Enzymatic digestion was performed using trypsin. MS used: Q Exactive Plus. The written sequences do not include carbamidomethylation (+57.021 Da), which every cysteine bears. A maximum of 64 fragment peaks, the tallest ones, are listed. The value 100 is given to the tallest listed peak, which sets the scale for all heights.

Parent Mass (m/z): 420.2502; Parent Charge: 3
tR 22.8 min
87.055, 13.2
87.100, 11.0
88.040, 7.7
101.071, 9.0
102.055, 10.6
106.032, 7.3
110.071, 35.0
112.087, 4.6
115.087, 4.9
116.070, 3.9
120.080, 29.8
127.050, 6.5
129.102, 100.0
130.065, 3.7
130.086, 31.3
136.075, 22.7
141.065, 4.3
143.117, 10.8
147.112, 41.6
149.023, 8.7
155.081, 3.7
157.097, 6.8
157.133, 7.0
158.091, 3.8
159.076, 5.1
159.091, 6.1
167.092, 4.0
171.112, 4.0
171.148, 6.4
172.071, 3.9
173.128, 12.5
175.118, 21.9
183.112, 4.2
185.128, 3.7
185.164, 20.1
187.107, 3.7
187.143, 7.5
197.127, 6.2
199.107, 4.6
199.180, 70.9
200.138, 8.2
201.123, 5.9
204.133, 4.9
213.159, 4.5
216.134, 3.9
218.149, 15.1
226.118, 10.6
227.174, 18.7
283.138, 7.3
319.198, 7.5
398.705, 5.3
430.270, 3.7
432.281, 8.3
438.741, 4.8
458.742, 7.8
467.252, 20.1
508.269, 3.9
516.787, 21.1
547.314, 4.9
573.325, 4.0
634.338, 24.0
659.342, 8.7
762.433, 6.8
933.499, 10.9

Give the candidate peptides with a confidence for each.
LLVGNKSDLTAK, 0.99

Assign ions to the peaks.
87.055: Imm-N | 88.040: Imm-D | 129.102: y1-18 | 130.086: y1-17 | 147.112: y1 | 199.180: a2 | 200.138: y2-18 | 201.123: y2-17 | 218.149: y2 | 227.174: b2 | 319.198: y3 | 432.281: y4 | 438.741: y8^2 | 458.742: y9-17^2 | 467.252: y9^2 | 508.269: y10-17^2 | 516.787: y10^2 | 573.325: y11^2 | 634.338: y6 | 762.433: y7 | 933.499: y9

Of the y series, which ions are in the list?
y1, y2, y3, y4, y6, y7, y8, y9, y10 and y11.

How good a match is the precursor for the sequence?
Expected m/z 420.2504; deviation -0.4 ppm.